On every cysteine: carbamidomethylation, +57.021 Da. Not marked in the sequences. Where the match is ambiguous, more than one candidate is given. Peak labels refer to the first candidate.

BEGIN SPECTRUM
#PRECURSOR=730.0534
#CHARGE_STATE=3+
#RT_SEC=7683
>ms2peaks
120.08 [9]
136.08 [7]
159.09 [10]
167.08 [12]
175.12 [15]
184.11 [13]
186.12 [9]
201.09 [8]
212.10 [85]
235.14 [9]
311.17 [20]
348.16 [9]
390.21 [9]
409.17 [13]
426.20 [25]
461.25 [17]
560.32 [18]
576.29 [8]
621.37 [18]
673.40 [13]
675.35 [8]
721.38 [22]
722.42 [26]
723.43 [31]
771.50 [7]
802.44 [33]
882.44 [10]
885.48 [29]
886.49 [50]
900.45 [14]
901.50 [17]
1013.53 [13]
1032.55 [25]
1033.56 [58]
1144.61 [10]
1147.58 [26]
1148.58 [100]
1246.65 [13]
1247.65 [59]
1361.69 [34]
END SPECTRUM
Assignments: 175.12 y1, 390.21 y3, 461.25 y4, 560.32 y5, 673.40 y6, 802.44 y7, 1144.61 y10, 235.14 a2, 136.08 Imm-Y, 159.09 Imm-W
Candidates: {"VYAEIVGNPTGWVEIVASQR": 0.90}
Molecular formula: C99H154N26O30 | Monoisotopic mass: 2187.1324 Da | Protein match: ESX-1 secretion-associated protein EspG1 (espG1, P96210) | Location: 188-207 | Organism: Mycobacterium tuberculosis | Measured neutral mass: 2187.138 Da | Stretches of unproven order: V1-T10, G11-V13, S18-Q19

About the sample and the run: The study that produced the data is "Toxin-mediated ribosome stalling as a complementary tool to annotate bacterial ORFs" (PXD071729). Sample origin: Mycobacterium tuberculosis H37Rv. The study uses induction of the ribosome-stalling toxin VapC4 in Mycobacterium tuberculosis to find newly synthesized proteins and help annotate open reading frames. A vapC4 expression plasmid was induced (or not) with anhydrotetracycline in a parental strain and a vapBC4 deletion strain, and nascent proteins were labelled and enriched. Enzyme used for proteolysis: trypsin. Analysis was carried out on Orbitrap Eclipse.